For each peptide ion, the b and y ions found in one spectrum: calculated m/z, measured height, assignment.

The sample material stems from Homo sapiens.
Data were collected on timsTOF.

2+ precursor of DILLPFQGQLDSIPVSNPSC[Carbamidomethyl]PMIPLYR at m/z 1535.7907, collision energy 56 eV
1233.612,999 = y10; 229.118,764 = b2; 548.319,679 = y4; 1440.773,653 = b13; 1012.546,614 = b9
661.403,575 = y5; 338.182,483 = y2; 1327.689,431 = b12; 1537.826,366 = b14; 342.202,340 = b3
699.408,327 = b6; 889.496,313 = y7; 1630.808,294 = y14; 1240.657,242 = b11; 827.466,229 = b7
1125.630,215 = b10; 1434.687,196 = y12

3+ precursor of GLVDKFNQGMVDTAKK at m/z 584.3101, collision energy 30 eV
790.909,999 = y14++; 792.428,920 = y7; 447.293,818 = y4; 425.229,810 = y8++; 562.320,653 = y5
480.251,637 = b9++; 741.375,621 = y13++; 683.861,543 = y12++; 660.372,519 = b6; 1238.620,456 = y11
849.450,425 = y8; 977.508,409 = y9; 774.414,385 = b7; 959.495,362 = b9; 661.388,283 = y6

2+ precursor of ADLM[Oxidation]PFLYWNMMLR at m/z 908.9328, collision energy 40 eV
967.459,999 = b8; 447.191,988 = b4; 300.155,954 = b3; 544.244,908 = b5; 1370.675,851 = y10
664.327,659 = y5; 804.396,624 = b7; 1273.622,590 = y9; 850.406,443 = y6; 1126.554,352 = y8
1153.539,352 = b9; 1013.470,318 = y7

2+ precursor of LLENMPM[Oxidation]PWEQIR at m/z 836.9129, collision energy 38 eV
828.436,999 = y6; 470.261,967 = b4; 1128.522,967 = b9; 356.218,747 = b3; 1072.524,725 = y8
1446.650,673 = y11; 601.301,641 = b5; 1498.707,568 = b12; 942.442,505 = b8; 845.390,484 = b7
545.304,431 = y4

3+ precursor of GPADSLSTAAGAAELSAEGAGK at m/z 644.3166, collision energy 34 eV
619.305,999 = y7; 732.389,682 = y8; 861.431,682 = y9; 928.437,664 = b11; 566.286,609 = y13++
1070.511,573 = b13; 532.273,469 = y6; 541.262,445 = b6; 932.468,408 = y10; 461.235,378 = y5
999.474,366 = b12; 1060.527,335 = y12; 1199.554,335 = b14; 752.386,286 = y17++; 800.378,250 = b9
1003.505,231 = y11; 428.178,165 = b5

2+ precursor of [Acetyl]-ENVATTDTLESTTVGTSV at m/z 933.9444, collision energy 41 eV
363.187,999 = y4; 456.209,926 = b4; 874.379,843 = b8; 658.304,798 = b6; 563.304,724 = y6
385.172,687 = b3; 773.331,669 = b7; 286.103,651 = b2; 1209.584,651 = y12; 987.463,623 = b9
1310.632,568 = y13; 880.426,495 = y9; 751.383,440 = y8; 1411.680,412 = y14; 462.256,403 = y5
1116.505,385 = b10; 1482.717,358 = y15; 557.257,348 = b5; 1094.558,348 = y11

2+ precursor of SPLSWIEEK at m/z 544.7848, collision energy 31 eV
791.393,999 = y6; 904.477,490 = y7; 385.208,406 = b4; 518.282,398 = y4; 405.198,363 = y3
1001.530,344 = y8; 298.176,260 = b3; 704.361,258 = y5; 571.287,210 = b5; 276.155,195 = y2
684.372,125 = b6; 813.414,125 = b7

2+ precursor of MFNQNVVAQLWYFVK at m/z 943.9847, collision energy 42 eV
742.392,999 = y5; 393.250,917 = y3; 1032.493,842 = b9; 1252.709,603 = y10; 521.218,553 = b4
635.261,537 = b5; 734.329,495 = b6; 1366.752,495 = y11; 1145.577,479 = b10; 1054.572,462 = y8
556.313,355 = y4; 833.397,297 = b7; 1153.641,289 = y9

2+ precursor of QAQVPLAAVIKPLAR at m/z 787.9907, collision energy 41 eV
1148.751,999 = y11; 427.230,501 = b4; 779.441,487 = b8; 328.162,418 = b3; 584.388,327 = y5
697.472,312 = y6; 867.577,309 = y8; 524.283,294 = b5; 456.293,287 = y4; 796.540,254 = y7
1247.820,251 = y12; 1051.699,189 = y10; 708.404,167 = b7; 938.615,160 = y9; 991.594,120 = b10